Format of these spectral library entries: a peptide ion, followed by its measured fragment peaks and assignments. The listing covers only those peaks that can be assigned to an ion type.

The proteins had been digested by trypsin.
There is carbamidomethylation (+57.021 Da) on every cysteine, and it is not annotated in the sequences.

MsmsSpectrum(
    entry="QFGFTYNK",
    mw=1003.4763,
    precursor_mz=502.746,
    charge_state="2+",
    ms2=[(74.060,4,"immonium T"),(84.044,23,"immonium Q-NH3"),(84.081,45,"immonium K-NH3"),(87.055,18,"immonium N"),(101.071,13,"a1+"),(120.081,100,"immonium F"),(129.102,64,"y1-H2O+"),(130.086,21,"y1-NH3+"),(136.076,30,"immonium Y"),(147.113,33,"y1+"),(177.102,19,"int. FG-CO"),(205.097,7,"int. FG"),(237.123,8,"int. TY-CO"),(244.129,11,"y2-NH3+"),(248.139,12,"a2+"),(258.124,7,"b2-H2O+"),(259.107,13,"b2-NH3+"),(261.155,28,"y2+"),(265.118,4,"int. TY"),(424.219,13,"y3+"),(462.212,4,"b4-H2O+"),(525.265,23,"y4+"),(672.333,3,"y5+"),(729.350,16,"y6+")]
)
Confidence: secure, 99%

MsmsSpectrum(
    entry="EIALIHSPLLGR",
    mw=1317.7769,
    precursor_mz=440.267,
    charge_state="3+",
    ms2=[(102.055,7,"a1+"),(110.071,100,"immonium H"),(175.119,23,"y1+"),(215.139,40,"a2+"),(232.138,8,"y2+"),(296.161,6,"b3-H2O+"),(345.223,23,"y3+"),(555.359,45,"y5+"),(642.394,59,"y6+"),(779.444,26,"y7+")]
)
Confidence: secure, 99%

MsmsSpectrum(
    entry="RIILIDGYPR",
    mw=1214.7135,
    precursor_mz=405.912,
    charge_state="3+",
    ms2=[(86.096,100,"immonium L/I"),(88.039,4,"immonium D"),(112.087,2,"immonium R-NH3"),(136.076,15,"immonium Y"),(175.119,6,"y1+"),(255.145,12,"y2-NH3+"),(270.192,3,"b2+"),(272.171,13,"y2+"),(355.282,7,"a3+"),(383.276,14,"b3+"),(435.235,1,"y3+"),(468.365,17,"a4+"),(492.256,22,"y4+"),(496.360,35,"b4+"),(581.448,2,"a5+"),(589.269,3,"y5-H2O+"),(607.281,21,"y5+"),(609.444,1,"b5+"),(720.371,3,"y6+")]
)
Confidence: secure, 99%